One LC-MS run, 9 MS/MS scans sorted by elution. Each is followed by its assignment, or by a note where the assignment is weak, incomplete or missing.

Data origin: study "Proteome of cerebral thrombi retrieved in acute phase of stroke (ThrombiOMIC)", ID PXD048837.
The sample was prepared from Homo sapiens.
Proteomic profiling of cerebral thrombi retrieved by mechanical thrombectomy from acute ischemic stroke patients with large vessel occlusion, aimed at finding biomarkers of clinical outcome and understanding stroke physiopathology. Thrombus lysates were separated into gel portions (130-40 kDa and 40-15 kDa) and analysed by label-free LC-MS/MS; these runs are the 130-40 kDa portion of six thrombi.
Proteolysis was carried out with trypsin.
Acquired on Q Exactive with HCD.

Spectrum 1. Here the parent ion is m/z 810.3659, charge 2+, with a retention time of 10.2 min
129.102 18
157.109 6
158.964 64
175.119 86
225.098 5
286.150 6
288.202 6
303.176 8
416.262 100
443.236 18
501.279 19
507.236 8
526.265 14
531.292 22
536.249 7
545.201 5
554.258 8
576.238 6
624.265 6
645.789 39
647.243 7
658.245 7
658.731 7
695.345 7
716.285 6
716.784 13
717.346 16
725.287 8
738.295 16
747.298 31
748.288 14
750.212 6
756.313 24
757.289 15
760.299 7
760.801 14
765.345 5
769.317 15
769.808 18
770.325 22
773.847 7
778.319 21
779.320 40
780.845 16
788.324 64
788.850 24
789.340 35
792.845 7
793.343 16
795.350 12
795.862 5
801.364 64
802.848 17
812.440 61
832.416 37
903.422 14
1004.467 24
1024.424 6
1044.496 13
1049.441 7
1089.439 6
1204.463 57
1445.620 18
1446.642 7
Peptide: LSESHPDATEDLQR, carrying a sodium ion in place of a proton (+21.982 Da) at an undetermined site [toss-up]
Assigned peaks: y1-18 157.11 | y1 175.12 | y2-17 286.15 | y2 303.18 | y3 416.26 | y4 531.29 | b5 576.24 | b7 788.32 | p-18^2 801.36 | y7 832.42 | y9 1044.50 | b10 1089.44 | b11 1204.46 | b13 1445.62

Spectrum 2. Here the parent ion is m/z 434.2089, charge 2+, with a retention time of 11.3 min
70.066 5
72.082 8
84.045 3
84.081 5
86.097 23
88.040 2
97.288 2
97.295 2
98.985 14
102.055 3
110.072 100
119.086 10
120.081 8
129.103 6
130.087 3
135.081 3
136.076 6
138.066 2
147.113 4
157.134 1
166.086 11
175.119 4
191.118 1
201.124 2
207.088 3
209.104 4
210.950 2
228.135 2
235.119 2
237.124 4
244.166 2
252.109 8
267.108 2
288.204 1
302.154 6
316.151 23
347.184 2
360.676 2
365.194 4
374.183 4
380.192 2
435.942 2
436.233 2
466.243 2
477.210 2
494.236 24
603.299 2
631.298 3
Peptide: HNLEHAF [very likely]
Error: -0.3 ppm
Protein: Spectrin beta chain, erythrocytic (SPTB, P11277)
Peptide ends: one end was not made by the enzyme
Order not shown by the fragments: H1-N2
Assigned peaks: immonium E-18 84.05 | immonium L/I 86.10 | immonium E 102.06 | immonium H 110.07 | immonium F 120.08 | y1 166.09 | HA internal 209.10 | NL internal 228.14 | y2 237.12 | b2 252.11 | EH internal 267.11 | b5^2 316.15 | b3-18 347.18 | b3 365.19 | y3 374.18 | LEH internal 380.19 | a4 466.24 | b4-17 477.21 | b4 494.24 | a5 603.30 | b5 631.30

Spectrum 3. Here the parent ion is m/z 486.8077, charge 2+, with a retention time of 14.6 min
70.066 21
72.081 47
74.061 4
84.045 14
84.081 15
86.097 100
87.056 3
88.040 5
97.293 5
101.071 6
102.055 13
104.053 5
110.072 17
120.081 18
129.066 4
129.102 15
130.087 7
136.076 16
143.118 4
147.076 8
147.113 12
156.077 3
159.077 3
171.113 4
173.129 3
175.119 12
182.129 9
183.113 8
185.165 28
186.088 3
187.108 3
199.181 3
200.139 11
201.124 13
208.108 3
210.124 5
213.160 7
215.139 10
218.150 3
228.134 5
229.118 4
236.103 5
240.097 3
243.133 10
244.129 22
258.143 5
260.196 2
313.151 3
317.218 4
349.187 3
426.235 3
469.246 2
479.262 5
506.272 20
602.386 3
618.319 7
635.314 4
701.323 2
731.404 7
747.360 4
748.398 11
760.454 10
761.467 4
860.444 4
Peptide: VLSAATIVAK [likely]
Assigned peaks: immonium V 72.08 | immonium T 74.06 | immonium K-17 84.08 | immonium L/I 86.10 | y1-18 129.10 | y1-17 130.09 | y1 147.11 | a2 185.17 | y2-18 200.14 | y2-17 201.12 | b2 213.16 | y2 218.15 | AAT internal 244.13 | y3 317.22 | y6 602.39 | y8 760.45

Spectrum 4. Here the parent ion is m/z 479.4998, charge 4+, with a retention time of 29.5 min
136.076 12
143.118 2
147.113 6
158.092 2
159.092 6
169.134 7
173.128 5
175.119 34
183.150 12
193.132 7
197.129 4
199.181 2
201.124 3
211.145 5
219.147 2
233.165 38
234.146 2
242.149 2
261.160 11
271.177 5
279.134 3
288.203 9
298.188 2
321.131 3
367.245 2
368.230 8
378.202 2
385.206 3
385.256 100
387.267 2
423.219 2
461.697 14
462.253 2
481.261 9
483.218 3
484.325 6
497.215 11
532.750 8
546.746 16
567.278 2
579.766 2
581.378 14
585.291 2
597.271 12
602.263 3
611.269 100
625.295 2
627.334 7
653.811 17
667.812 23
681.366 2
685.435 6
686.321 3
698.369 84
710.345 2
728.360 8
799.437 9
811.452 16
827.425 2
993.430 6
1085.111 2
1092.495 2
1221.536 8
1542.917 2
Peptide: LQEAAELEAVELPVPIR with a calcium ion in place of two protons (+37.947 Da) (unlocalised) [very likely]
Protein: Band 3 anion transport protein (SLC4A1, P02730)
Assigned peaks: y1-17 158.09 | y1 175.12 | y3^2 193.13 | b2 242.15 | y2-17 271.18 | y2 288.20 | y3-18 367.25 | y3-17 368.23 | y3 385.26 | y4 484.33 | y5 581.38 | b9 993.43 | b10 1092.50 | b11 1221.54

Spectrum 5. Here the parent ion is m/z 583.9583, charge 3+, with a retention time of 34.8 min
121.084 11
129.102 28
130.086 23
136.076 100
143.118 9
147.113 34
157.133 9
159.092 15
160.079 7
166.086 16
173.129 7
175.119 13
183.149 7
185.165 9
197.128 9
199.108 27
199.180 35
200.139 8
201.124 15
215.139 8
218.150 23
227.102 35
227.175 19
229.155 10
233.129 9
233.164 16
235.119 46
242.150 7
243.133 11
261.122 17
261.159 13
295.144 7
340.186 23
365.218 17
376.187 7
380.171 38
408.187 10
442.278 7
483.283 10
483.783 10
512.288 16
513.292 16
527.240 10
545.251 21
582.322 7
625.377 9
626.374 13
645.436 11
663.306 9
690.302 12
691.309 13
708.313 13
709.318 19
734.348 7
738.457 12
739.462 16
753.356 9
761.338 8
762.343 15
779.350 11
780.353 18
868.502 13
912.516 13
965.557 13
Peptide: LLETIDQLYLEYAK with a calcium ion in place of two protons (+37.947 Da); the site is not settled [long shot]
Assigned peaks: y1-18 129.10 | y1-17 130.09 | immonium Y 136.08 | y1 147.11 | a2 199.18 | y2-18 200.14 | y2-17 201.12 | y2 218.15 | b2 227.18 | y12-18^2 753.36 | y12^2 762.34

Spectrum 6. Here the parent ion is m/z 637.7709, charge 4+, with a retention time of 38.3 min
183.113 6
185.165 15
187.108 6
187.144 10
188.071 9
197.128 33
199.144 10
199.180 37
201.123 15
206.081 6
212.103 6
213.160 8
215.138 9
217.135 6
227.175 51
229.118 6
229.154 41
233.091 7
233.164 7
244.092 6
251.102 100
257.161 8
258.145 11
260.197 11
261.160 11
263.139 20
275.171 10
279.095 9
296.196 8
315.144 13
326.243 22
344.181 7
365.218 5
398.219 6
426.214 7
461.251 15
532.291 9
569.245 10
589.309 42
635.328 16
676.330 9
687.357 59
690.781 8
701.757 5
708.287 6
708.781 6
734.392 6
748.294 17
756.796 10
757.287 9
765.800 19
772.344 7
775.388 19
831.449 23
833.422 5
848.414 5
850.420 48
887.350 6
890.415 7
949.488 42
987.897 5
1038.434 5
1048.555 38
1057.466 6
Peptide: DYPVVSIEDPFDQDDWGAWQK plus a calcium ion in place of two protons (+37.947 Da), site not determined [toss-up]
Assigned peaks: a2 251.10 | y2-18 257.16 | y2-17 258.15 | y2 275.17 | b2 279.10 | PVV internal 296.20 | WGA internal 315.14 | y3 461.25 | y4 532.29 | y5 589.31 | y12-18^2 756.80 | y12-17^2 757.29 | y12^2 765.80 | y6 775.39 | y7 890.42 | y16^2 987.90

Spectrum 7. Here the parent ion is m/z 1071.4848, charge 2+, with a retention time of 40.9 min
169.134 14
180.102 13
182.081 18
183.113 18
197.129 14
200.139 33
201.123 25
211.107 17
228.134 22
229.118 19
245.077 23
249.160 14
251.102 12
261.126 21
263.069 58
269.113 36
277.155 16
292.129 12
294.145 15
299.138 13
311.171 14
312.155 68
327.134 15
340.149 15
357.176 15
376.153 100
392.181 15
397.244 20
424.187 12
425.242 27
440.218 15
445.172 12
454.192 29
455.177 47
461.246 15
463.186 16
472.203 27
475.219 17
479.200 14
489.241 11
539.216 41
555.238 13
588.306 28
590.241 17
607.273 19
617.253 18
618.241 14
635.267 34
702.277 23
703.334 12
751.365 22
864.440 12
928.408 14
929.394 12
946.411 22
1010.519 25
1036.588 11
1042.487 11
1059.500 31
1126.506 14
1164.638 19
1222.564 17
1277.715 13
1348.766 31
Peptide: QVEDYPVDIYYLM(+15.99)DLSY [near certain]
Error: -0.0 ppm
Protein: Integrin beta-3 (ITGB3, P05106)
Peptide ends: one end was not made by the enzyme
Order not shown by the fragments: Q1-V2, P6-D8, Y11-L15
Assigned peaks: y1 182.08 | a2 200.14 | b2-17 211.11 | b2 228.13 | y2-18 251.10 | y2 269.11 | PVD internal 312.16 | b3-17 340.15 | b3 357.18 | DYP internal 376.15 | DIY internal 392.18 | YLM(+15.99) internal 424.19 | PVDI internal 425.24 | IYY internal 440.22 | b4-18 454.19 | b4-17 455.18 | M(+15.99)DLS internal 463.19 | b4 472.20 | DYPV internal 475.22 | LM(+15.99)DL internal 489.24 | YLM(+15.99)D internal 539.22 | PVDIY internal 588.31 | a5 607.27 | b5-18 617.25 | b5-17 618.24 | b5 635.27 | PVDIYY internal 751.37 | b8-18 928.41 | b8-17 929.39 | b8 946.41 | b9 1059.50 | b10 1222.56

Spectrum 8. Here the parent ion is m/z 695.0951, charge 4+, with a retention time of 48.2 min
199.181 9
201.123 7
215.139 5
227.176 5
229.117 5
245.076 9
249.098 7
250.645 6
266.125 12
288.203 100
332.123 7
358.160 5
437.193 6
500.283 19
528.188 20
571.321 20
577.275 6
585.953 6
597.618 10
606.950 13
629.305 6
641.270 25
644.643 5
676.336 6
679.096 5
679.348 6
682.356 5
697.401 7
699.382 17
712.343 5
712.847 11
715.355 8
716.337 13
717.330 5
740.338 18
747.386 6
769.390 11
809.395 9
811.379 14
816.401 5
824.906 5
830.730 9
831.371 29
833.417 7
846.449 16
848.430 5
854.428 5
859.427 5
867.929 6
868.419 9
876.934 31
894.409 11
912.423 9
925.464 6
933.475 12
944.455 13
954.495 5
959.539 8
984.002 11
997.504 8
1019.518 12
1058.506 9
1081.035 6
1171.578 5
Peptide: HQM(+15.99)DLVATLSQLGLQELFQAPDLR with a calcium ion in place of two protons (+37.947 Da); the site is not settled [very likely]
Protein: Alpha-2-antiplasmin (SERPINF2, P08697)
Assigned peaks: LS internal 201.12 | TL internal 215.14 | DL internal 229.12 | b2-17 249.10 | y4^2 250.65 | b2 266.13 | y2 288.20 | y4 500.28 | b4 528.19 | y5 571.32 | b5-64 577.28 | b5 641.27 | p-64^4 679.10 | p-64^4 isotope 679.35 | y6-17 682.36 | y6 699.38 | a6 712.34 | y12^2 712.85 | b6 740.34 | y13^2 769.39 | b7 811.38 | y14-17^2 824.91 | y14^2 833.42 | y7 846.45 | b8-64 848.43 | y15-18^2 867.93 | y15-17^2 868.42 | y15^2 876.93 | b8-18 894.41 | b8 912.42 | y16^2 933.48 | y8 959.54 | y17^2 984.00 | y18^2 1019.52

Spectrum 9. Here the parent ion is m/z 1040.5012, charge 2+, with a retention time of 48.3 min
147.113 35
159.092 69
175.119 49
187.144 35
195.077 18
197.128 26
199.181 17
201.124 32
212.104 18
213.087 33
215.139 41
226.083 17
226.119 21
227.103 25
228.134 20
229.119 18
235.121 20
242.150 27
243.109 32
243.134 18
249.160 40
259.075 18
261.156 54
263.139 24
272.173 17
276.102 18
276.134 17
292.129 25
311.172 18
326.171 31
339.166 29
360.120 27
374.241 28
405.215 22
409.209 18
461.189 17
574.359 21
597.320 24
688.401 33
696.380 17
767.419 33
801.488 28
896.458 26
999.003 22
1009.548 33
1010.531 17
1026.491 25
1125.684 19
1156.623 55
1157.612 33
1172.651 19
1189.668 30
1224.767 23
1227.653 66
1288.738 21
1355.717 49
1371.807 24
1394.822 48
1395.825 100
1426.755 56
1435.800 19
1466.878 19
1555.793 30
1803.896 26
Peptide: QM(+15.99)TFEAQAFLEAVQFFR via the M+1 peak [near certain]
Protein: Protein Niban 1 (NIBAN1, Q9BZQ8)
Order not shown by the fragments: Q1-M2, T3-F4, Q14-F16
Assigned peaks: y1 175.12 | b2-64 212.10 | b2-17 259.08 | b2 276.10 | b3-17 360.12 | y4 597.32 | y5 696.38 | y6 767.42 | y7 896.46 | y8 1009.55 | y9 1156.62 | y10 1227.65 | y11 1355.72 | y12 1426.76 | y13 1555.79 | y15 1803.90